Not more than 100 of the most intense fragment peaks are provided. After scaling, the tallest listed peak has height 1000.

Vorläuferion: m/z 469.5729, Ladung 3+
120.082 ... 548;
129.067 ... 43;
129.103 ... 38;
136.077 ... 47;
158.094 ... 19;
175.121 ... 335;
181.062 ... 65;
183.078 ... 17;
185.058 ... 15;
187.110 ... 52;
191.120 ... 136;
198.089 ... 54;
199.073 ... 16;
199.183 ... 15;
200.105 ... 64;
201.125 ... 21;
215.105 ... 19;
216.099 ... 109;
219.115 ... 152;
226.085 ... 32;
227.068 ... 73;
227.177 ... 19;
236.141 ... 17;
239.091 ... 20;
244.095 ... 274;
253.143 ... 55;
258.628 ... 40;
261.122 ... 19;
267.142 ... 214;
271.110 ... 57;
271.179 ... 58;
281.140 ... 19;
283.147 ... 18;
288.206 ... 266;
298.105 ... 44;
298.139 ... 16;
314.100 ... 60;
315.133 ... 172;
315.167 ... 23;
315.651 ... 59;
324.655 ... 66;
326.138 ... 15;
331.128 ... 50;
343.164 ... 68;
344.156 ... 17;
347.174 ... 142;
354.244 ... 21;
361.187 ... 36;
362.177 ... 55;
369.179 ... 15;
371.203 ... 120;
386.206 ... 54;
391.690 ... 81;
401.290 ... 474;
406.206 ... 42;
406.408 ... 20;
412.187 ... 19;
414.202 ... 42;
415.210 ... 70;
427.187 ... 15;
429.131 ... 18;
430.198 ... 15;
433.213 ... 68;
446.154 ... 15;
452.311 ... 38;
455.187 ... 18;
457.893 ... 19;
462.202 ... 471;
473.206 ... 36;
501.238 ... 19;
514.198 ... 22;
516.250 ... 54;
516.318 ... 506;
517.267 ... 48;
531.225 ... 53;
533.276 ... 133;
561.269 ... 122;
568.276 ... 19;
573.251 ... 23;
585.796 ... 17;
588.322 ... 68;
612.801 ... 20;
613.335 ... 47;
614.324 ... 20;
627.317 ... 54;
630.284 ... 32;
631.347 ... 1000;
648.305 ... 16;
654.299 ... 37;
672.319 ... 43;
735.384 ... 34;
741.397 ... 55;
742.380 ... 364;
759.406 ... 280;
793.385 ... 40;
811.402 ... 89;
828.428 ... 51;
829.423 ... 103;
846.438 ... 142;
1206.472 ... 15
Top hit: FAQDVSQDDLIR, 99%
Calculated mass: 1405.6838 Da
Share of listed intensity explained: 73%
Protein match: Vacuolar-sorting protein SNF8 (SNF8, Q96H20)
Residues: 135-146
Protein's organism: Homo sapiens
Measured neutral mass: 1405.697 Da
Residues whose order the peaks leave open: F1-A2
Assignments: [(120.082, "imm. F"), (158.094, "y1-17"), (175.121, "y1"), (187.110, "int. VS"), (191.120, "a2"), (198.089, "int. SQ-18"), (199.183, "int. LI-28"), (200.105, "int. AQ"), (215.105, "int. DV"), (216.099, "int. SQ"), (219.115, "b2"), (227.177, "int. LI"), (244.095, "int. QD"), (271.179, "y2-17"), (288.206, "y2"), (315.133, "int. AQD"), (315.167, "int. VSQ"), (331.128, "int. SQD"), (343.164, "int. QDV"), (347.174, "b3"), (371.203, "y6-18^2"), (401.290, "y3"), (414.202, "int. AQDV"), (415.210, "y7-17^2"), (430.198, "int. QDVS"), (446.154, "int. SQDD"), (462.202, "b4"), (516.318, "y4"), (533.276, "a5"), (561.269, "b5"), (585.796, "y10-18^2"), (613.335, "y5-18"), (614.324, "y5-17"), (631.347, "y5"), (648.305, "b6"), (741.397, "y6-18"), (742.380, "y6-17"), (759.406, "y6"), (828.428, "y7-18"), (846.438, "y7")]

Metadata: The sample was taken from Homo sapiens. Digest: trypsin. The experiment used HCD for fragmentation.